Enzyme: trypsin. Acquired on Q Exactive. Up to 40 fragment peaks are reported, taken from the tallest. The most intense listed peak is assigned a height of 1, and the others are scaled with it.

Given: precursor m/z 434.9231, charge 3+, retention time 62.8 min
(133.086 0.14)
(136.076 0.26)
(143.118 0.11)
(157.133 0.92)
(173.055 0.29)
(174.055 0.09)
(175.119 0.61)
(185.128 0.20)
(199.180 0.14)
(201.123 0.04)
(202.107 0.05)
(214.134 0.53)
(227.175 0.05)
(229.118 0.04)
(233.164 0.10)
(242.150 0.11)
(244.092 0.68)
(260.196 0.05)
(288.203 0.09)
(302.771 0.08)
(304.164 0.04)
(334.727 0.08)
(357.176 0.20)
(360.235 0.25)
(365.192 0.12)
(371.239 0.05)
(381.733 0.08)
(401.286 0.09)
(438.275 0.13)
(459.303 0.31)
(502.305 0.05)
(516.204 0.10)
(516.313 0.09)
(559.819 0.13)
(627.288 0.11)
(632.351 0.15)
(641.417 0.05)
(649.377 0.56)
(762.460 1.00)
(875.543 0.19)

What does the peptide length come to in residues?
Length: 12 residues.

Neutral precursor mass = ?
It is 1301.747 Da, since (m/z − 1.00728) × 3 gives that value.

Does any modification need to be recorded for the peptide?
Yes. On the peptide: oxidation to kynurenine on W8.

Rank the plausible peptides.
{"ALDGAILW[+3.9949]VGKR": "90%"}

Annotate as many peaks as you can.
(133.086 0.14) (n/a)
(136.076 0.26) (n/a)
(143.118 0.11) (n/a)
(157.133 0.92) (a2)
(173.055 0.29) (DG internal)
(174.055 0.09) (n/a)
(175.119 0.61) (y1)
(185.128 0.20) (b2)
(199.180 0.14) (IL-CO internal)
(201.123 0.04) (LD-CO internal)
(202.107 0.05) (n/a)
(214.134 0.53) (n/a)
(227.175 0.05) (IL internal)
(229.118 0.04) (LD internal)
(233.164 0.10) (n/a)
(242.150 0.11) (GAI internal)
(244.092 0.68) (DGA internal)
(260.196 0.05) (n/a)
(288.203 0.09) (n/a)
(302.771 0.08) (n/a)
(304.164 0.04) (LW[+3.9949] internal)
(334.727 0.08) (n/a)
(357.176 0.20) (b4)
(360.235 0.25) (y3)
(365.192 0.12) (n/a)
(371.239 0.05) (n/a)
(381.733 0.08) (y6++)
(401.286 0.09) (n/a)
(438.275 0.13) (y7++)
(459.303 0.31) (y4)
(502.305 0.05) (y9++)
(516.204 0.10) (n/a)
(516.313 0.09) (ILW[+3.9949]V internal)
(559.819 0.13) (y10++)
(627.288 0.11) (n/a)
(632.351 0.15) (y5-NH3)
(641.417 0.05) (n/a)
(649.377 0.56) (y5)
(762.460 1.00) (y6)
(875.543 0.19) (y7)

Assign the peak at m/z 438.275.
That peak, m/z 438.275, is y7++: the last 7 residues (ILWVGKR), charge 2+.

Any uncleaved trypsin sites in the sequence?
1, after K11.

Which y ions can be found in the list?
y1, y3, y4, y5, y6, y7, y9 and y10.